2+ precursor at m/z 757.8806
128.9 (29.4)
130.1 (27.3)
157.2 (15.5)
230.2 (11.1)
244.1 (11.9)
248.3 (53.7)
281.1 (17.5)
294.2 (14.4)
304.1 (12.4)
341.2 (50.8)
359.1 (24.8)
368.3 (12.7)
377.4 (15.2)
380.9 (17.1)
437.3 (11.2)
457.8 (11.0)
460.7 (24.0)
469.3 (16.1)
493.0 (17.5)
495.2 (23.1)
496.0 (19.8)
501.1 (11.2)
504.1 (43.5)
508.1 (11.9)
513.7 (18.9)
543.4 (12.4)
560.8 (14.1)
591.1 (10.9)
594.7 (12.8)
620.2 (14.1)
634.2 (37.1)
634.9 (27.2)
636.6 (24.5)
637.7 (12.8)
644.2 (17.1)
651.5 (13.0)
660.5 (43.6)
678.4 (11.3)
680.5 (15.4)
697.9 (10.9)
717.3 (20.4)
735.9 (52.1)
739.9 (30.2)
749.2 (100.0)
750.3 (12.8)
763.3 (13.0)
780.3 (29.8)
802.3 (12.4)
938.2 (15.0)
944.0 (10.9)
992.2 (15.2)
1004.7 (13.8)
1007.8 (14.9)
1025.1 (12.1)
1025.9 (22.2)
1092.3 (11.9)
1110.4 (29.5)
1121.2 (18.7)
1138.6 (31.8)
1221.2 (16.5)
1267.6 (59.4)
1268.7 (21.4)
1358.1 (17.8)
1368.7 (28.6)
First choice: RHTQAGEGTSLETK, confident, 99%
Modified residues: none
Precursor mass error: -1.2 ppm
Matched intensity: 36%
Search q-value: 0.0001
Source protein: Treslin (TICRR, Q7Z2Z1)
Order not shown by the fragments: R1-H2, T3-G6, T9-L11
Assigned peaks: 230.2 (y2-H2O), 248.3 (y2), 294.2 (b2), 359.1 (y3-H2O or y7-H2O++), 368.3 (y7++), 377.4 (y3 or b3-H2O), 495.2 (a4), 560.8 (y11++ or b11-H2O++), 634.2 (b6-NH3 or b12++), 651.5 (b6), 678.4 (y6), 749.2 (precursor-H2O++), 763.3 (b7-NH3), 780.3 (b7), 1138.6 (b11), 1267.6 (b12), 1268.7 (b12 isotope), 1368.7 (b13)

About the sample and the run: Species listed for the study: Homo sapiens and Human coronavirus OC43. The sample: strain: HEK293; material: cells. Proteolysis was carried out with trypsin. Spectra were acquired by HCD fragmentation; the instrument was Orbitrap Fusion Lumos. Fragment masses are of low resolution, good to about 0.5 m/z.